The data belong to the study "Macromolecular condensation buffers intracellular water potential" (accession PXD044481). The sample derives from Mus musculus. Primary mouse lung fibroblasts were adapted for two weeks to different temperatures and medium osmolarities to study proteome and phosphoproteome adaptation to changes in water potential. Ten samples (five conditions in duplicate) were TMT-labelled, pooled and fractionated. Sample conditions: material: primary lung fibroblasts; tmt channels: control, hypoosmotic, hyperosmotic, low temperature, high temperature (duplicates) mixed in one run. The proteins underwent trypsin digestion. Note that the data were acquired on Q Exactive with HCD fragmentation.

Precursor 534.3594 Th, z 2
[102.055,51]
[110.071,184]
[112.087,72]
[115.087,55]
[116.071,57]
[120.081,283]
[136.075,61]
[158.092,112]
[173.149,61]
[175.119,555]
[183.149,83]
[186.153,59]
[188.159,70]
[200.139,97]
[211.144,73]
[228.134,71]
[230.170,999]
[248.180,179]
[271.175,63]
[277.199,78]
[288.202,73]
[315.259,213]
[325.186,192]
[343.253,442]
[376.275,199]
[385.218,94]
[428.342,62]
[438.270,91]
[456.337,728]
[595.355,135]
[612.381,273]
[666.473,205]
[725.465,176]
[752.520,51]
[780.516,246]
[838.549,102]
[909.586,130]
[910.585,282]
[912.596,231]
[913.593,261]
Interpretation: (tmt)-LLPLNIR
Certainty: 98%
Chemical formula: C47[13C]4H91N12[15N]O11 | Protein: E3 ubiquitin-protein ligase RBBP6 (Rbbp6, P97868) | Neutral mass: 1066.704 Da
Ions assigned: 230.170 = cleaved tag, 456.337 = b2, 175.119 = y1, 343.253 = b1, 612.381 = y5, 780.516 = b5, 315.259 = a1, 666.473 = b4, 325.186 = internal-PLN, 725.465 = y6, 595.355 = y5-NH3, 158.092 = y1-NH3, 200.139 = internal-LN-CO, 385.218 = y3-NH3, 438.270 = internal-LPLN, 183.149 = internal-LP-CO, 288.202 = y2, 211.144 = internal-LP, 112.087 = imm R-NH3, 228.134 = internal-LN, 271.175 = y2-NH3, 428.342 = a2, 752.520 = a5